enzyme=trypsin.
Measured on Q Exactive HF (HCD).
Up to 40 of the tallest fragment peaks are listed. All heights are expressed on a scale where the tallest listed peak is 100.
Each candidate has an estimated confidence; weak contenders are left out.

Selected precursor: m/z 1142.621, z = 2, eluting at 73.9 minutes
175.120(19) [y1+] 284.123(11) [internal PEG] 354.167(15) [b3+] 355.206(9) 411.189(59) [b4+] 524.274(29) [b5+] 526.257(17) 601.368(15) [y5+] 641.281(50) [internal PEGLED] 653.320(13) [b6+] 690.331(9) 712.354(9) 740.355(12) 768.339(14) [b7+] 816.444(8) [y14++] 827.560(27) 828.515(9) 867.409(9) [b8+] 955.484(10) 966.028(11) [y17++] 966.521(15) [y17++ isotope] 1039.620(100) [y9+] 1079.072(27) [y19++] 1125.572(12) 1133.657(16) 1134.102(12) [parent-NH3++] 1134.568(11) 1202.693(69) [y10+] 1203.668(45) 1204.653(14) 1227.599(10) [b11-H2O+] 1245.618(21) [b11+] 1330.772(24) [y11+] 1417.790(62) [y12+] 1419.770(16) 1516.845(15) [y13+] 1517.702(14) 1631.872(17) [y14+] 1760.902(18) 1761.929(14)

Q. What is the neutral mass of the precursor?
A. The expression (m/z − 1.00728) × 2 evaluates to 2283.227 Da.

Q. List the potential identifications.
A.
1) [+27.9949]-VPEGLEDVSKYPDLIAELLR - 0.90